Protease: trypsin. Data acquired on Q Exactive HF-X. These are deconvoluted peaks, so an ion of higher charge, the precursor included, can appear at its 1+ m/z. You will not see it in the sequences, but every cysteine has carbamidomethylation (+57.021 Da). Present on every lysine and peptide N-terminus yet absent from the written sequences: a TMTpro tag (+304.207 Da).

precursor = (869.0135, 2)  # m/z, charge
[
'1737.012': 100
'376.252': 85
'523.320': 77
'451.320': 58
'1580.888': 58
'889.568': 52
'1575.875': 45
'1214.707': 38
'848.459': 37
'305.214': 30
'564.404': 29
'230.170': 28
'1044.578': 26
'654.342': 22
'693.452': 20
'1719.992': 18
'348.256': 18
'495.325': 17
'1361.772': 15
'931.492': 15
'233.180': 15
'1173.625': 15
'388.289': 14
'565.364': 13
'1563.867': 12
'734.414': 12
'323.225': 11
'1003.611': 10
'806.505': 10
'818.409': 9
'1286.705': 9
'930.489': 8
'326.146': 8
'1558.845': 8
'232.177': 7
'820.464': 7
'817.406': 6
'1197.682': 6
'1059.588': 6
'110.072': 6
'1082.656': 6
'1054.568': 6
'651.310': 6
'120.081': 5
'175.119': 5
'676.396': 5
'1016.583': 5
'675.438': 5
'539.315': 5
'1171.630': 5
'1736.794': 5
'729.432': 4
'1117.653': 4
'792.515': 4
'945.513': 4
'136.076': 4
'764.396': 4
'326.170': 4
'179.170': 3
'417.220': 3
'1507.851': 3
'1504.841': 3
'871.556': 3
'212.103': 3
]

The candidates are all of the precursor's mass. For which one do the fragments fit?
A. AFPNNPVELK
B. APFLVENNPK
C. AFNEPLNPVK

The answer is AFPNNPVELK, option A. Matches (b and y ions) = 17 for A, 5 for B and 6 for C.

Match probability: 99%
Explained peaks:
* 120.081 = immonium F
* 212.103 = internal PN
* 305.214 = tag ion
* 326.146 = internal PNN
* 326.170 = internal PVE
* 348.256 = a1+
* 376.252 = b1+
* 451.320 = y1+
* 495.325 = a2+
* 523.320 = b2+
* 564.404 = y2+
* 651.310 = internal PNNPVE
* 675.438 = y3-H2O+
* 693.452 = y3+
* 734.414 = b4+
* 792.515 = y4+
* 820.464 = a5+
* 848.459 = b5+
* 871.556 = y5-H2O+
* 889.568 = y5+
* 945.513 = b6+
* 1003.611 = y6+
* 1016.583 = a7+
* 1044.578 = b7+
* 1117.653 = y7+
* 1173.625 = b8+
* 1197.682 = y8-NH3+
* 1214.707 = y8+
* 1286.705 = b9+
* 1361.772 = y9+
* 1737.012 = prec+